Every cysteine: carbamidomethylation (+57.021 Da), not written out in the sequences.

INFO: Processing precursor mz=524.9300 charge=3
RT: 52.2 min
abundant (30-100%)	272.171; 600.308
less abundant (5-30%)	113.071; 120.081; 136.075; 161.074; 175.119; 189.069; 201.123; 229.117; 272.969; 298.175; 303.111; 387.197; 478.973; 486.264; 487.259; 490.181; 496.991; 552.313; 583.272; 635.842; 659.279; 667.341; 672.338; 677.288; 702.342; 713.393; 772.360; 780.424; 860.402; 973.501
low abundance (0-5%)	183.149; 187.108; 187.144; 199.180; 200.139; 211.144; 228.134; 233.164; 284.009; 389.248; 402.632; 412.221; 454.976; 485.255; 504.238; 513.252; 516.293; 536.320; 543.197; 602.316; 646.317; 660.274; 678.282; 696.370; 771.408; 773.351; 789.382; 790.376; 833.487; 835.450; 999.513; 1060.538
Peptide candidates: {"GMNPLSPYLNVDPR": "firm"}
PTMs: none; Calculated mass: 1571.7766 Da; Precursor mass error: -5.4 ppm; Intensity explained: 58%; Source protein: Mitochondrial import inner membrane translocase subunit Tim23 (TIMM23, O14925); Position in protein: 38-51; Organism: Homo sapiens
Peak identities:
Y immonium	136.075
a2	161.074
y1	175.119
PL-28 internal	183.149
b2	189.069
LN-28 internal	200.139
LS internal	201.123
PL internal	211.144
LN internal	228.134
y2	272.171
PLS internal	298.175
b3	303.111
y3	387.197
NPLS internal	412.221
a5	485.255
y4	486.264
y8^2	487.259
b5	513.252
y5	600.308
y11^2	635.842
y6-17	696.370
PYLNVD internal	702.342
y6	713.393
b8	860.402
y8	973.501
y9	1060.538

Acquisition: Organism of origin: Homo sapiens. The experiment used HCD for fragmentation.